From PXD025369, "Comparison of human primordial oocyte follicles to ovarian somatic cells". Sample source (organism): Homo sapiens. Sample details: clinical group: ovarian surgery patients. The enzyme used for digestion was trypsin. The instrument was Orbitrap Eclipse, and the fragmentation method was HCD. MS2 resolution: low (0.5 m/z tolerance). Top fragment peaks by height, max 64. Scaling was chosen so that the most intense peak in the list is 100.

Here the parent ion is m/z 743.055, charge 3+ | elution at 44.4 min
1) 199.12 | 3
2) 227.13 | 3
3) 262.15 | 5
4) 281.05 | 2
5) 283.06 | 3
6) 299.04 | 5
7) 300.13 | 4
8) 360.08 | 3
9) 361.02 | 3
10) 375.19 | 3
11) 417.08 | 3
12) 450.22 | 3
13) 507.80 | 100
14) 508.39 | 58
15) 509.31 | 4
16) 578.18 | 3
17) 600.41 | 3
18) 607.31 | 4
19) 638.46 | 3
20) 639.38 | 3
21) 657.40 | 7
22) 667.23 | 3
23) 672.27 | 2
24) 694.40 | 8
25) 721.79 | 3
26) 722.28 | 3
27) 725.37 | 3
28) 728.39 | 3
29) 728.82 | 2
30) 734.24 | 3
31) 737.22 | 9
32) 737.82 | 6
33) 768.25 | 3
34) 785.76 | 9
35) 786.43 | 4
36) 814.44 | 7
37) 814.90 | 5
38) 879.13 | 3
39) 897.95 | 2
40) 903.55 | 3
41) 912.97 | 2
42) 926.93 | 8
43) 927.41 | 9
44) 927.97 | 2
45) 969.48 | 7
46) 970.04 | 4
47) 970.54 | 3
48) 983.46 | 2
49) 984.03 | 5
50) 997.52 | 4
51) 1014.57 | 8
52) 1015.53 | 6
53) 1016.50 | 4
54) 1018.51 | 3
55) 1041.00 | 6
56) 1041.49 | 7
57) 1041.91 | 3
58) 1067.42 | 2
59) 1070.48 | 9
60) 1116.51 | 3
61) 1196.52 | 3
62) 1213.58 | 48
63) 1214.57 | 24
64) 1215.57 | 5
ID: RRVVGSPFDPTTEQGPQIDK
Estimated confidence: near certain
Modified residues: none
Formula: C96H155N29O32
Intensity explained: 49%
Backbone bonds with an ion: 7 of 19
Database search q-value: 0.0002
From protein: Retinal dehydrogenase 2 (ALDH1A2, O94788)
Residues: 346-365
Fragment annotation:
1) 199.12 | 3 none
2) 227.13 | 3 none
3) 262.15 | 5 y2
4) 281.05 | 2 none
5) 283.06 | 3 none
6) 299.04 | 5 none
7) 300.13 | 4 none
8) 360.08 | 3 none
9) 361.02 | 3 none
10) 375.19 | 3 y3
11) 417.08 | 3 none
12) 450.22 | 3 none
13) 507.80 | 100 b9++
14) 508.39 | 58 none
15) 509.31 | 4 none
16) 578.18 | 3 none
17) 600.41 | 3 y5
18) 607.31 | 4 none
19) 638.46 | 3 none
20) 639.38 | 3 none
21) 657.40 | 7 none
22) 667.23 | 3 none
23) 672.27 | 2 none
24) 694.40 | 8 none
25) 721.79 | 3 none
26) 722.28 | 3 none
27) 725.37 | 3 none
28) 728.39 | 3 none
29) 728.82 | 2 none
30) 734.24 | 3 none
31) 737.22 | 9 parent-H2O+++
32) 737.82 | 6 none
33) 768.25 | 3 none
34) 785.76 | 9 b14++
35) 786.43 | 4 none
36) 814.44 | 7 b15++
37) 814.90 | 5 none
38) 879.13 | 3 none
39) 897.95 | 2 none
40) 903.55 | 3 none
41) 912.97 | 2 none
42) 926.93 | 8 none
43) 927.41 | 9 b17++
44) 927.97 | 2 none
45) 969.48 | 7 none
46) 970.04 | 4 none
47) 970.54 | 3 none
48) 983.46 | 2 none
49) 984.03 | 5 none
50) 997.52 | 4 none
51) 1014.57 | 8 b9
52) 1015.53 | 6 none
53) 1016.50 | 4 none
54) 1018.51 | 3 none
55) 1041.00 | 6 b19++
56) 1041.49 | 7 none
57) 1041.91 | 3 none
58) 1067.42 | 2 none
59) 1070.48 | 9 none
60) 1116.51 | 3 y10
61) 1196.52 | 3 none
62) 1213.58 | 48 y11
63) 1214.57 | 24 y11 iso1
64) 1215.57 | 5 none